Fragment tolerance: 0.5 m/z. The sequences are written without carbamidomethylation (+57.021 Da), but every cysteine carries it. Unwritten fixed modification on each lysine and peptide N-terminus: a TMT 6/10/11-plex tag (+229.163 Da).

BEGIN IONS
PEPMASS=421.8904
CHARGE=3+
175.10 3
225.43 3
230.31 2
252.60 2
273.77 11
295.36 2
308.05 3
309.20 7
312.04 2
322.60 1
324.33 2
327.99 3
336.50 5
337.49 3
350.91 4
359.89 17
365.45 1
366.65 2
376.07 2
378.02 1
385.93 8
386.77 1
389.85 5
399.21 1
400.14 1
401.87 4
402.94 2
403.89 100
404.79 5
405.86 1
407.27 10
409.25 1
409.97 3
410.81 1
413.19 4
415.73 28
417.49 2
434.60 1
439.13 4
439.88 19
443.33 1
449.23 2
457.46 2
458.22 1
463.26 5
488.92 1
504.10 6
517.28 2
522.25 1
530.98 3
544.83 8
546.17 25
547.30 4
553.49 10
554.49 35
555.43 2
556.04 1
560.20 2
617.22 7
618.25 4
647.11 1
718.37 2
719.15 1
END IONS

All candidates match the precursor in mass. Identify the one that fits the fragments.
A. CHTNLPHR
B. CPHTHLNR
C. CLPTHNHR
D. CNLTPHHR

D, i.e. CNLTPHHR. Matched b and y ions per candidate: 6 for A, 4 for B, 4 for C and 13 for D.

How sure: confident
Annotated peaks: y_1 at 175.10; y_4++ at 273.77; b_4++ at 359.89; prec-H2O+++ at 415.73; y_3 at 449.23; b_2 at 504.10; y_4 at 546.17; y_4 isotope at 547.30; b_3 at 617.22; b_4 at 718.37